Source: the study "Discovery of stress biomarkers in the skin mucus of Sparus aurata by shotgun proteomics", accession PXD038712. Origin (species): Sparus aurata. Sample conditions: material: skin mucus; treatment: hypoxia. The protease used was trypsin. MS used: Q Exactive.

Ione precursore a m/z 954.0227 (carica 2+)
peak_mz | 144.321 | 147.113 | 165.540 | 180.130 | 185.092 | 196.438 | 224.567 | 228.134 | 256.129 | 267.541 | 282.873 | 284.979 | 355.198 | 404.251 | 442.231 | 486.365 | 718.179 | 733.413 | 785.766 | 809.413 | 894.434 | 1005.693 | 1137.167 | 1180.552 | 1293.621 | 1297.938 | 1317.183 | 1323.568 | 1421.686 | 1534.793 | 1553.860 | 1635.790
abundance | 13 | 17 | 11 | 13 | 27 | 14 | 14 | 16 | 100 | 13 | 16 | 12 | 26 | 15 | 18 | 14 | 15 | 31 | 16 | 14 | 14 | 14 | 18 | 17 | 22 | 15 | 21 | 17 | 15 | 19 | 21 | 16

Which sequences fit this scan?
* [+42.0106]-AAAVSPEHFNNLQLLLK [99%]

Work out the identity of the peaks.
| m/z | ion |
|---|---|
| 147.113 | y1 |
| 185.092 | b2 |
| 228.134 | a3 |
| 256.129 | b3 |
| 355.198 | b4 |
| 442.231 | b5 |
| 486.365 | y4 |
| 733.413 | y12++ |
| 1293.621 | b12 |
| 1421.686 | b13 |

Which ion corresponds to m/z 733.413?
m/z 733.413 is assigned as y12++, that is, the last 12 residues (PEHFNNLQLLLK), charge 2+.

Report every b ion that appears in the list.
b2, b3, b4, b5, b12 and b13.